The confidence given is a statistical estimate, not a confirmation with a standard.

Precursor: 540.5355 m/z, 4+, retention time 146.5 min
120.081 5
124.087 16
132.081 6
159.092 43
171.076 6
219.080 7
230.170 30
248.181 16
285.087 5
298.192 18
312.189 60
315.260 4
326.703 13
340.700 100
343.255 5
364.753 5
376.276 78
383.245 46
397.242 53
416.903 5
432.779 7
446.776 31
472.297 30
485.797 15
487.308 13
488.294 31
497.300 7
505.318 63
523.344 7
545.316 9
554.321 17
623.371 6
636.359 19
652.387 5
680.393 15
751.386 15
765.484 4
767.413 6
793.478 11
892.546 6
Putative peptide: (+229.16)-IEHGIITNWDDMEK(+229.16)
Estimated confidence: 99%
Monoisotopic mass: 2158.1134 Da
Precursor error: -0.3 ppm
Explained intensity: 48%
Bond coverage: 9 of 13
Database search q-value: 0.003
Neutral mass: 2158.113 Da
Peptide ends: one end was not made by the enzyme
Peaks accounted for:
mz,ion
159.092,immonium W
230.170,tag ion
315.260,a_1
343.255,b_1
376.276,y_1
446.776,b_6^2+
472.297,b_2
487.308,y_2-H2O
488.294,y_2-NH3
497.300,b_7^2+
505.318,y_2
545.316,b_8-H2O^2+
554.321,b_8^2+
636.359,y_3
751.386,y_4
892.546,b_6

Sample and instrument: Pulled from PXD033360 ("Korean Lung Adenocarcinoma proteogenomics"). The sample was prepared from Homo sapiens. Sample details: material: lung tissue; clinical group: never-smoker lung adenocarcinoma without EGFR or ALK alteration; extract: tryptic peptides, high-pH reversed-phase fraction, global proteome; fraction: 11. For digestion, trypsin was used. MS2 spectra: HCD, acquired on Q Exactive.